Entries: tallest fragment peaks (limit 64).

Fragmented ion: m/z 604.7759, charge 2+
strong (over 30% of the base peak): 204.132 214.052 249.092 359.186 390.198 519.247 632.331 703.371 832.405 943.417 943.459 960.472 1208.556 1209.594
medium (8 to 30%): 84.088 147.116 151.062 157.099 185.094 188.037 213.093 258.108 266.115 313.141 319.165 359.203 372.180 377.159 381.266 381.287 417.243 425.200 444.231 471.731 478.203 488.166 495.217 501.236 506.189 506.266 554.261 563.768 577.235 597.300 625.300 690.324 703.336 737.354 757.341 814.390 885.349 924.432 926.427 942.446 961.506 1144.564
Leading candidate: TM[Oxidation]QEAIEADGK (99%)
Matched intensity: 57%
Bond coverage: 10 of 10
Order not shown by the fragments: none
Identified fragments:
mz,ion
147.116,y1
185.094,b2-CH4SO
204.132,y2
249.092,b2
258.108,int. QE
319.165,y3
377.159,b3
390.198,y4
471.731,y9-H2O(2+)
478.203,a4
501.236,y5-H2O
506.189,b4
519.247,y5
554.261,y10(2+)
577.235,b5
632.331,y6
690.324,b6
703.371,y7
814.390,y8-H2O
832.405,y8
942.446,y9-H2O
943.459,y9-NH3
960.472,y9
1208.556,parent

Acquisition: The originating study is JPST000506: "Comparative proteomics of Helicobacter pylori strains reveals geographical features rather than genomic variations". Sample details: organism: Helicobacter pylori. enzyme=trypsin.